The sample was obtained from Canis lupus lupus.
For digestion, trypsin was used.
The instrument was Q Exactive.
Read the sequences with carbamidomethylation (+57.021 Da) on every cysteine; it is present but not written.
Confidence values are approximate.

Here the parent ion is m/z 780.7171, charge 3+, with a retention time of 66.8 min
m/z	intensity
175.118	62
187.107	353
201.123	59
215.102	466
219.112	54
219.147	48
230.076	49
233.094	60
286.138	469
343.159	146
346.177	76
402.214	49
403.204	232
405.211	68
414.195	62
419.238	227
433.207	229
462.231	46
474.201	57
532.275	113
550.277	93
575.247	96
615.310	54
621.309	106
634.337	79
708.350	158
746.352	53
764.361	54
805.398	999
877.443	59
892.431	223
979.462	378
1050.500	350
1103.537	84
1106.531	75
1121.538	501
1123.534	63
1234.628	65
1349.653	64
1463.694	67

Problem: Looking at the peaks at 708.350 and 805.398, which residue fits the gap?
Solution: They sit 97.048 apart, and that matches proline (P) (residue mass 97.053).

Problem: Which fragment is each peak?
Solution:
  175.118 y1
  187.107 a2
  201.123 int(VT)
  215.102 b2
  219.112 int(AF)
  230.076 int(ND)
  233.094 int(TM)
  286.138 b3
  343.159 int(LND)
  346.177 int(TML)
  402.214 y3-NH3
  403.204 y7^2
  405.211 a4
  414.195 int(NDIA)
  419.238 y3
  433.207 b4
  474.201 int(MLND)
  532.275 b5
  550.277 y4
  615.310 b6-H2O
  621.309 y5
  708.350 y6
  746.352 b7-H2O
  764.361 b7
  805.398 y7
  877.443 b8
  892.431 y8
  979.462 y9
  1050.500 y10
  1121.538 y11
  1234.628 y12
  1349.653 y13
  1463.694 y14

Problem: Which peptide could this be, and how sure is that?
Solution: DVAFVTMLNDIAASSPSAMPFR (99%)

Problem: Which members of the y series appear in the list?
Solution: y1, y3, y4, y5, y6, y7, y8, y9, y10, y11, y12, y13 and y14.